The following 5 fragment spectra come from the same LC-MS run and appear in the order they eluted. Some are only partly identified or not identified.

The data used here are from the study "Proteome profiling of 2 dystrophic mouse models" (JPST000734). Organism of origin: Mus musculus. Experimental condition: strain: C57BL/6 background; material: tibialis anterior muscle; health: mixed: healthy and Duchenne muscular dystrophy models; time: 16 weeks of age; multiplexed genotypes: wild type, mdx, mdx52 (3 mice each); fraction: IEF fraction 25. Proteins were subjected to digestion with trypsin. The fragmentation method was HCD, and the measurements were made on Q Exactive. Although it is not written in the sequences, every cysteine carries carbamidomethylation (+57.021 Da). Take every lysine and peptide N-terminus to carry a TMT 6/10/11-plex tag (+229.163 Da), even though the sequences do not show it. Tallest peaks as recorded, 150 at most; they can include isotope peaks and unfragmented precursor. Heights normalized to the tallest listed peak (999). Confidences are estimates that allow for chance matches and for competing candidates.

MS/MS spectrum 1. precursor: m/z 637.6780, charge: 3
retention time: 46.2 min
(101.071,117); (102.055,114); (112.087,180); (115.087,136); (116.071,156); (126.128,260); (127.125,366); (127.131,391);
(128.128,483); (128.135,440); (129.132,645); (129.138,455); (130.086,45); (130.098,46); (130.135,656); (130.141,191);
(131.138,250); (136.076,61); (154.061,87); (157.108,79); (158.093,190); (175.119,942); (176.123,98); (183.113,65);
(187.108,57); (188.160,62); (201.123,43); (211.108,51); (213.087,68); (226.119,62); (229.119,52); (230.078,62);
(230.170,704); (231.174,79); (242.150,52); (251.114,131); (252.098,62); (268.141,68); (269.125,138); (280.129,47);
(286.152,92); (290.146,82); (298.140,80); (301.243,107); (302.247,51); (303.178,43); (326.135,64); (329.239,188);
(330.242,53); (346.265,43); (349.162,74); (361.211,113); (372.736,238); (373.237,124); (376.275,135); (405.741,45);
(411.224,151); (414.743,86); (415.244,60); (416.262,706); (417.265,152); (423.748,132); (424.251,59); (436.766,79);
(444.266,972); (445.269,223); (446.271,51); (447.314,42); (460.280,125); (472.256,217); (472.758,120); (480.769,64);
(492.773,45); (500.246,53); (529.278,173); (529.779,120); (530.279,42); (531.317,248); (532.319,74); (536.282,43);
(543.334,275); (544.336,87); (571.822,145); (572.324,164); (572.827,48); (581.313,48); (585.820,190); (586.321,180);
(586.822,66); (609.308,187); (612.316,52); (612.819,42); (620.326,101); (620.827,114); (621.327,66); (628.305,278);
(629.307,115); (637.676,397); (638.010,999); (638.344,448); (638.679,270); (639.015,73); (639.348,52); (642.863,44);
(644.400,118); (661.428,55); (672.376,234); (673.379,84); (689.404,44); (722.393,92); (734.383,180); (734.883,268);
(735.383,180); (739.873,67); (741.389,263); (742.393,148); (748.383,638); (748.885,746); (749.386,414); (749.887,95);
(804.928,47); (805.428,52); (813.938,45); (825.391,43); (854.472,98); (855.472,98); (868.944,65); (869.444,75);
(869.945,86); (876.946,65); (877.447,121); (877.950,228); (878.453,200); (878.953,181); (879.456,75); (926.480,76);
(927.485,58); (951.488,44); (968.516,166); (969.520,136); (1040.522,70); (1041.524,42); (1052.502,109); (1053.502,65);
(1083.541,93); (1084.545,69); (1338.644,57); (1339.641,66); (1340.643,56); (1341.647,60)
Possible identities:
- VDVERDNLID[Dehydrated]DLQR (confidence 0.45)
- VDVERDNLIDD[Dehydrated]LQR (confidence 0.45)
Protein match: Desmin (Des, P31001)
Species: Mus musculus
Peak identities, taking the likeliest candidate:
immonium Q 101.071
immonium E 102.055
immonium R-NH3 112.087
reporter ion 126.128
reporter ion 127.125
reporter ion 127.131
reporter ion 128.128
reporter ion 128.135
reporter ion 129.132
reporter ion 129.138
reporter ion 130.135
reporter ion 130.141
reporter ion 131.138
y1-H2O 157.108
y1-NH3 158.093
y1 175.119
y1 13C 176.123
internal-ID[Dehydrated]-CO 183.113
internal-VE-CO 201.123
internal-ID[Dehydrated] 211.108
internal-VE 229.119
internal-DN 230.078
tag ion 230.170
tag ion 13C 231.174
internal-LQ 242.150
y2-NH3 286.152
a1 301.243
a1 13C 302.247
y2 303.178
internal-ID[Dehydrated]D 326.135
b1 329.239
b1 13C 330.242
b5-H2O(2+) 405.741
b5(2+) 414.743
b5(2+) 13C 415.244
y3 416.262
y3 13C 417.265
b2 444.266
b2 13C 445.269
b2 13C2 446.271
b6(2+) 472.256
b6(2+) 13C 472.758
internal-DVER 500.246
b7(2+) 529.278
b7(2+) 13C 529.779
b7(2+) 13C2 530.279
b3 543.334
b3 13C 544.336
b8(2+) 585.820
b8(2+) 13C 586.321
b8(2+) 13C2 586.822
y10(2+) 620.326
y10(2+) 13C 620.827
y10(2+) 13C2 621.327
y5 628.305
y5 13C 629.307
parent(3+) 637.676
b4 672.376
b4 13C 673.379
y12(2+) 734.383
y12(2+) 13C 734.883
y12(2+) 13C2 735.383
b11-NH3(2+) 739.873
y6 741.389
y6 13C 742.393
b11(2+) 748.383
b11(2+) 13C 748.885
b11(2+) 13C2 749.386
b11(2+) 13C3 749.887
b12(2+) 804.928
b12(2+) 13C 805.428
y7 854.472
y7 13C 855.472
b6-NH3 926.480
b6-NH3 13C 927.485
y8-NH3 951.488
y8 968.516
y8 13C 969.520
b7-NH3 1040.522
b7-NH3 13C 1041.524
y9 1083.541
y9 13C 1084.545

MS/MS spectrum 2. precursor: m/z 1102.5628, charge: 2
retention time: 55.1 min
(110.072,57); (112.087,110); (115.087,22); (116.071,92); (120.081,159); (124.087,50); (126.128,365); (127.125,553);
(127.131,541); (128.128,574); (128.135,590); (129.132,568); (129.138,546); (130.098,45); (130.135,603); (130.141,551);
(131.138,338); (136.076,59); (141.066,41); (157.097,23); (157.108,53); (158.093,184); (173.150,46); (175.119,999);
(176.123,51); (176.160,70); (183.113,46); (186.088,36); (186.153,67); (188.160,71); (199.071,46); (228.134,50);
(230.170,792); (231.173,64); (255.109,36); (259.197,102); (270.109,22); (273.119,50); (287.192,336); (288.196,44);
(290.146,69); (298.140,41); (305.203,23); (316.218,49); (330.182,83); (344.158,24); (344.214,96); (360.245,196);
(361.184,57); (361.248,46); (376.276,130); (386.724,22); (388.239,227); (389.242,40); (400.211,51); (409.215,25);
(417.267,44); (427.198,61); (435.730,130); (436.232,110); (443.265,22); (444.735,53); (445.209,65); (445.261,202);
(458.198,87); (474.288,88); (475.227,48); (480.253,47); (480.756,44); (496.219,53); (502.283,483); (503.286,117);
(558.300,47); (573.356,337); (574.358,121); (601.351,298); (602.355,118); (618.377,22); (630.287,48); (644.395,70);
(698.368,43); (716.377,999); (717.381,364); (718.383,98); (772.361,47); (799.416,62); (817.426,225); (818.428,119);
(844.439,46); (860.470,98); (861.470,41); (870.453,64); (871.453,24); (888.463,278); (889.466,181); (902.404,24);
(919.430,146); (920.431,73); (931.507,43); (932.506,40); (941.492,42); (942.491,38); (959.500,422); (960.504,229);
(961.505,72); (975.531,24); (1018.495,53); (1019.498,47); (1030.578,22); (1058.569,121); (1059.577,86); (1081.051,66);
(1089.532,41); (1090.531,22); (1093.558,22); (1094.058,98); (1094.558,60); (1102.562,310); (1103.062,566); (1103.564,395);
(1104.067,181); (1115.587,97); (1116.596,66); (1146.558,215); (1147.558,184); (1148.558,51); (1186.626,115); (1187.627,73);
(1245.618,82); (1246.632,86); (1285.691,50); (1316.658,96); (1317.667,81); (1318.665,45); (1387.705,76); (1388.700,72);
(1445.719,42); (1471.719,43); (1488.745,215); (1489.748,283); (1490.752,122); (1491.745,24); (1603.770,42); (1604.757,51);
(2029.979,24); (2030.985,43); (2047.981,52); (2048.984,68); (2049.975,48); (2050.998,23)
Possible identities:
- GTGGVDTAAVGAVFD[Dehydrated]ISNADR (confidence 0.70)
- GTGGVDTAAVGAVFDIS[Dehydrated]NADR (confidence 0.20)
Protein match: Creatine kinase M-type (Ckm, P07310)
Species: Mus musculus
Peak identities, taking the likeliest candidate:
immonium R-NH3 112.087
immonium F 120.081
reporter ion 126.128
reporter ion 127.125
reporter ion 127.131
reporter ion 128.128
reporter ion 128.135
reporter ion 129.132
reporter ion 129.138
reporter ion 130.135
reporter ion 130.141
reporter ion 131.138
internal-GV 157.097
y1-H2O 157.108
y1-NH3 158.093
y1 175.119
y1 13C 176.123
internal-NA 186.088
internal-AVG 228.134
tag ion 230.170
tag ion 13C 231.173
a1 259.197
y2-NH3 273.119
b1 287.192
b1 13C 288.196
y2 290.146
internal-D[Dehydrated]IS 298.140
y3-NH3 344.158
a2 360.245
y3 361.184
a2 13C 361.248
b2 388.239
b2 13C 389.242
a3 417.267
internal-FD[Dehydrated]IS 445.209
b3 445.261
y4-NH3 458.198
a4 474.288
y4 475.227
b4 502.283
b4 13C 503.286
a5 573.356
a5 13C 574.358
b5 601.351
b5 13C 602.355
b6-H2O 698.368
b6 716.377
b6 13C 717.381
b6 13C2 718.383
y7 772.361
b7-H2O 799.416
b7 817.426
b7 13C 818.428
a8 860.470
a8 13C 861.470
b8-H2O 870.453
b8-H2O 13C 871.453
b8 888.463
b8 13C 889.466
y8-NH3 902.404
y8 919.430
y8 13C 920.431
a9 931.507
a9 13C 932.506
b9-H2O 941.492
b9-H2O 13C 942.491
b9 959.500
b9 13C 960.504
b9 13C2 961.505
y9 1018.495
y9 13C 1019.498
a10 1030.578
b10 1058.569
b10 13C 1059.577
y10 1089.532
y10 13C 1090.531
parent-H2O(2+) 1093.558
parent-NH3(2+) 1094.058
parent-NH3(2+) 13C 1094.558
parent(2+) 1102.562
parent(2+) 13C 1103.062
parent(2+) 13C2 1103.564
parent(2+) 13C3 1104.067
b11 1115.587
b11 13C 1116.596
y11 1146.558
y11 13C 1147.558
y11 13C2 1148.558
b12 1186.626
b12 13C 1187.627
y12 1245.618
y12 13C 1246.632
b13 1285.691
y13 1316.658
y13 13C 1317.667
y13 13C2 1318.665
y14 1387.705
y14 13C 1388.700
y15-NH3 1471.719
y15 1488.745
y15 13C 1489.748
y15 13C2 1490.752
y15 13C3 1491.745
y16 1603.770

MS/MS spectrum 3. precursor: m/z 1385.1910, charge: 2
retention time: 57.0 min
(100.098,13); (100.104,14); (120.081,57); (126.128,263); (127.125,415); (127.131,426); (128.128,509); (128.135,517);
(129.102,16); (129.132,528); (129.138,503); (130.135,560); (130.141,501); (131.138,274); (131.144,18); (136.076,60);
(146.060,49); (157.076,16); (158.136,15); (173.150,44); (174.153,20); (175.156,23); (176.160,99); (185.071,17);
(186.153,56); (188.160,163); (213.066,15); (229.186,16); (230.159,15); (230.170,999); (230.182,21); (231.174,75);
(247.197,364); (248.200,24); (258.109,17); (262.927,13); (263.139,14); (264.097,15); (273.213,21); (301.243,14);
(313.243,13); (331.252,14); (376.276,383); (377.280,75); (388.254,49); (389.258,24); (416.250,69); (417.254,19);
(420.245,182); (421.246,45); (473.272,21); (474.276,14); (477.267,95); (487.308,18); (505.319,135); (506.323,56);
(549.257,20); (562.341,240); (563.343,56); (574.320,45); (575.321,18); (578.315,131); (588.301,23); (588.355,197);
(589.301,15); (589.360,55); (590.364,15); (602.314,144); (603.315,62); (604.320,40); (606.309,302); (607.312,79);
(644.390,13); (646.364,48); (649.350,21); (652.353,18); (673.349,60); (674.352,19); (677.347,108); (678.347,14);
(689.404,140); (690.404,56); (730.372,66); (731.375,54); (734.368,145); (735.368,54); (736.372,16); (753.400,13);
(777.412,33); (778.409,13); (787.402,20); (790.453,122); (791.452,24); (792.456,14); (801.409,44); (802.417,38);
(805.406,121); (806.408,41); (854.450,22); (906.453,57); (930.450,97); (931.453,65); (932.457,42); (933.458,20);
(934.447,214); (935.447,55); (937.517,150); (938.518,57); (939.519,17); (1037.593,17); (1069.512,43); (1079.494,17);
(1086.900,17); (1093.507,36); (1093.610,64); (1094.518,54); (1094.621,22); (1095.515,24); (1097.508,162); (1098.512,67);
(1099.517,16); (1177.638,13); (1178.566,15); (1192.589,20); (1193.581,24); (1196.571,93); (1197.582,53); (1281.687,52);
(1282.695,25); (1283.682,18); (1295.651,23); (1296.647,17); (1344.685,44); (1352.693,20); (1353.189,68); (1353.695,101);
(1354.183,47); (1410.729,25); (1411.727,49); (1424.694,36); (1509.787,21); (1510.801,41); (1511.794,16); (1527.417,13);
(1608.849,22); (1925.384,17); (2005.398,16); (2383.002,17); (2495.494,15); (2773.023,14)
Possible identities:
- W[Trp->Kynurenin]GEAGAEYVVESTGVFTTM[Oxidation]EK (confidence 0.85)
Peak identities:
immonium F 120.081
reporter ion 126.128
reporter ion 127.125
reporter ion 127.131
reporter ion 128.128
reporter ion 128.135
reporter ion 129.132
reporter ion 129.138
reporter ion 130.135
reporter ion 130.141
reporter ion 131.138
reporter ion 131.144
immonium Y 136.076
tag ion 230.170
tag ion 13C 231.174
internal-GEA 258.109
y1 376.276
y1 13C 377.280
b1 420.245
b1 13C 421.246
b2 477.267
y2-H2O 487.308
y2 505.319
y2 13C 506.323
a3 578.315
b3-H2O 588.301
y3-CH4SO 588.355
b3-H2O 13C 589.301
y3-CH4SO 13C 589.360
y3-CH4SO 13C2 590.364
b3 606.309
b3 13C 607.312
a4 649.350
y3 652.353
y10(2+) 673.349
b4 677.347
b4 13C 678.347
y4-CH4SO 689.404
y4-CH4SO 13C 690.404
b5 734.368
b5 13C 735.368
b5 13C2 736.372
y4 753.400
a6 777.412
a6 13C 778.409
y12(2+) 787.402
y5-CH4SO 790.453
y5-CH4SO 13C 791.452
y5-CH4SO 13C2 792.456
b6 805.406
b6 13C 806.408
y5 854.450
a7 906.453
b7 934.447
b7 13C 935.447
y6-CH4SO 937.517
y6-CH4SO 13C 938.518
y6-CH4SO 13C2 939.519
a8 1069.512
b8-H2O 1079.494
y8-CH4SO 1093.610
y8-CH4SO 13C 1094.621
b8 1097.508
b8 13C 1098.512
b8 13C2 1099.517
b9-H2O 1178.566
b9 1196.571
b9 13C 1197.582
y10-CH4SO 1281.687
y10-CH4SO 13C 1282.695
b10 1295.651
b10 13C 1296.647
parent-CH4SO(2+) 1353.189
parent-CH4SO(2+) 13C 1353.695
y11-CH4SO 1410.729
b11 1424.694

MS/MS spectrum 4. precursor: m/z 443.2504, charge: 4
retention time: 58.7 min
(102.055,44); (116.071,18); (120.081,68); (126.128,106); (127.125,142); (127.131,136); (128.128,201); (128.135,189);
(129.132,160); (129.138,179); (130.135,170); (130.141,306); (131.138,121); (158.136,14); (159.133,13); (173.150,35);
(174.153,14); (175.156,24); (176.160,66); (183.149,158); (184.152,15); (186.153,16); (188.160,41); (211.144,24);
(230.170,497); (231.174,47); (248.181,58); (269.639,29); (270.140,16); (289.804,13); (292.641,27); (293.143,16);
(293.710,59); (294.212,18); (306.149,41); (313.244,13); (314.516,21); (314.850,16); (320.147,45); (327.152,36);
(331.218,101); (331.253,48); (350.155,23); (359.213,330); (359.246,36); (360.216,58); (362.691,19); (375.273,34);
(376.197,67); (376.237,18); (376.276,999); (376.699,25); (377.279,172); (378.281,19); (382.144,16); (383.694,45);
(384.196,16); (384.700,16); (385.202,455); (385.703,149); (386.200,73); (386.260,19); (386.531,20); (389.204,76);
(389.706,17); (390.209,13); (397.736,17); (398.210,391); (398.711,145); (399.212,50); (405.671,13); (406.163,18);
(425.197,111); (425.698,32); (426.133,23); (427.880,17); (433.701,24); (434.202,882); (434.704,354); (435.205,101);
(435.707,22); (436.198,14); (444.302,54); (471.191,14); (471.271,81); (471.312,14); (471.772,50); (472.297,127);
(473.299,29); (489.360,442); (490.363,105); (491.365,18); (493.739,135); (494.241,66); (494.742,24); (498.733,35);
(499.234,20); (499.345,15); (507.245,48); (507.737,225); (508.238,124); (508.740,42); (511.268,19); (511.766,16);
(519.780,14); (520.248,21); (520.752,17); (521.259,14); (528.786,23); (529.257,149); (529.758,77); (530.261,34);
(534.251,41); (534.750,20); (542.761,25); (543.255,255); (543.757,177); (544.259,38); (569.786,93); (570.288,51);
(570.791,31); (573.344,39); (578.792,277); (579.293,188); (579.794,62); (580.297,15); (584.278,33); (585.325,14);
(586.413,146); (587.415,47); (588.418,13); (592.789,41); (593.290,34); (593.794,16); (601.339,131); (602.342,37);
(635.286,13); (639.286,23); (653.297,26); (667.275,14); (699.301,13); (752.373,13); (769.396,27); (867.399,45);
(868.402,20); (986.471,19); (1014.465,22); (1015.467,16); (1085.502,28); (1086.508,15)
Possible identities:
- EIELDFAVPLK + a calcium ion in place of two protons (+37.947 Da) (site open) (confidence 0.90)
Protein match: Titin (Ttn, A2ASS6)
Species: Mus musculus
Peak identities:
immonium E 102.055
immonium F 120.081
reporter ion 126.128
reporter ion 127.125
reporter ion 127.131
reporter ion 128.128
reporter ion 128.135
reporter ion 129.132
reporter ion 129.138
reporter ion 130.135
reporter ion 130.141
reporter ion 131.138
tag ion 230.170
tag ion 13C 231.174
y3(2+) 293.710
y3(2+) 13C 294.212
a1 331.218
b1 359.213
y1-NH3 359.246
b1 13C 360.216
y1 376.276
y1 13C 377.279
y1 13C2 378.281
b2 472.297
b2 13C 473.299
y2 489.360
y2 13C 490.363
y2 13C2 491.365
y3 586.413
y3 13C 587.415
y3 13C2 588.418
b3 639.286
b4 752.373
b5 867.399
b5 13C 868.402
a6 986.471
b6 1014.465
b6 13C 1015.467
b7 1085.502
b7 13C 1086.508

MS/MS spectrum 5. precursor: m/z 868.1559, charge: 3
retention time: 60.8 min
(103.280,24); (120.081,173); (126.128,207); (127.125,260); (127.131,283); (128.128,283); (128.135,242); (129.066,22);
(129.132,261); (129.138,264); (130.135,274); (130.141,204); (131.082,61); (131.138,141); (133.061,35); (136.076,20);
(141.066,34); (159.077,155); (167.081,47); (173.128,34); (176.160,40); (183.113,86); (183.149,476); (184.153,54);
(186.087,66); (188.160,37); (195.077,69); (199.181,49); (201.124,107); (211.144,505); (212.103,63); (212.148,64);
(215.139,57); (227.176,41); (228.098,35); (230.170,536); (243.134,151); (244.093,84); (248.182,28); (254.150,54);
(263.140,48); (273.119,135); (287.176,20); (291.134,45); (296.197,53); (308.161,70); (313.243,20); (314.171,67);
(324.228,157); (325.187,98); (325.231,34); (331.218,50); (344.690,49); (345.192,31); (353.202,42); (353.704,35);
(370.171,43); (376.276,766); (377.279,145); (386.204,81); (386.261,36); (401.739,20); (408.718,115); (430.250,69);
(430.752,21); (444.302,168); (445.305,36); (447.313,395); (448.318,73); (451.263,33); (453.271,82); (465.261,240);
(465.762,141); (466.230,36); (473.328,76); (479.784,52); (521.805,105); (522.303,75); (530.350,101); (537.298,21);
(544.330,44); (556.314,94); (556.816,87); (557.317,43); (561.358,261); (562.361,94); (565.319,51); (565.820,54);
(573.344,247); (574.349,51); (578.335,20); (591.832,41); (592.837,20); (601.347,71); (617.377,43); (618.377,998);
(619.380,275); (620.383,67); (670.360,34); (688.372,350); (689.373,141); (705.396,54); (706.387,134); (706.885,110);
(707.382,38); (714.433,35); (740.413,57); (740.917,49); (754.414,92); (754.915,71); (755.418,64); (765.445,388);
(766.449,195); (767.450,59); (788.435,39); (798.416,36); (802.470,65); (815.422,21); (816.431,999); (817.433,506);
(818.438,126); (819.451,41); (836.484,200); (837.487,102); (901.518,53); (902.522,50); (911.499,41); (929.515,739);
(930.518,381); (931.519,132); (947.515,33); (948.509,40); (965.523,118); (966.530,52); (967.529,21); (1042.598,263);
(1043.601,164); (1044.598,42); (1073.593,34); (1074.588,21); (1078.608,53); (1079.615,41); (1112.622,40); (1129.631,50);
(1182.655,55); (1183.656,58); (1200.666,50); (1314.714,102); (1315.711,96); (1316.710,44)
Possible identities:
- TLEDQIISANPLLEAFGNAK (confidence 0.99)
Termini: one end was not made by the enzyme
Peak identities:
immonium F 120.081
reporter ion 126.128
reporter ion 127.125
reporter ion 127.131
reporter ion 128.128
reporter ion 128.135
reporter ion 129.132
reporter ion 129.138
reporter ion 130.135
reporter ion 130.141
internal-SA-CO 131.082
reporter ion 131.138
internal-SA-H2O 141.066
internal-SA 159.077
internal-IS-CO 173.128
internal-IS-H2O 183.113
internal-PL-CO 183.149
internal-PL-CO 13C 184.153
internal-AN 186.087
internal-II-CO 199.181
internal-IS 201.124
internal-PL 211.144
internal-NP 212.103
internal-PL 13C 212.148
internal-LE-CO 215.139
internal-II 227.176
tag ion 230.170
internal-LE 243.134
internal-DQ 244.093
internal-SAN 273.119
internal-LEA 314.171
internal-PLL 324.228
internal-NPL 325.187
internal-PLL 13C 325.231
b1 331.218
internal-SANP 370.171
y1 376.276
y1 13C 377.279
internal-ISAN 386.204
b2 444.302
b2 13C 445.305
y2 447.313
y2 13C 448.318
internal-PLLE 453.271
y3-NH3 544.330
y3 561.358
y3 13C 562.361
b3 573.344
b3 13C 574.349
y4-NH3 601.347
y4 618.377
y4 13C 619.380
y4 13C2 620.383
b4-H2O 670.360
b4 688.372
b4 13C 689.373
y5 765.445
y5 13C 766.449
y5 13C2 767.450
a5 788.435
b5-H2O 798.416
b5 816.431
b5 13C 817.433
b5 13C2 818.438
y6 836.484
y6 13C 837.487
a6 901.518
a6 13C 902.522
b6-H2O 911.499
b6 929.515
b6 13C 930.518
b6 13C2 931.519
y7-H2O 947.515
y7 965.523
y7 13C 966.530
y7 13C2 967.529
b7 1042.598
b7 13C 1043.601
b7 13C2 1044.598
y8 1078.608
y8 13C 1079.615
b8 1129.631
b9-H2O 1182.655
b9-H2O 13C 1183.656
b9 1200.666
b10 1314.714
b10 13C 1315.711
b10 13C2 1316.710